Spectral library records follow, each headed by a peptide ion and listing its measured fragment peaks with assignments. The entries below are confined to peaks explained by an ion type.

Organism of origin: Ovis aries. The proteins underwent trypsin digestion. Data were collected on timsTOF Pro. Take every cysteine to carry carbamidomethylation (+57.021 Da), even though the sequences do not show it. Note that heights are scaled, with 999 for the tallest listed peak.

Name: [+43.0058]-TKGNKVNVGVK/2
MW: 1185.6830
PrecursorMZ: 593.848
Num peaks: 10
303.205 254 y3
313.151 502 b3-NH3
402.267 459 y4
457.776 248 y9(2+)
471.266 642 b9(2+)
521.818 259 y10(2+)
585.334 999 parent-NH3(2+)
615.373 648 y6
857.521 421 y8
914.540 335 y9
Certainty: 0.85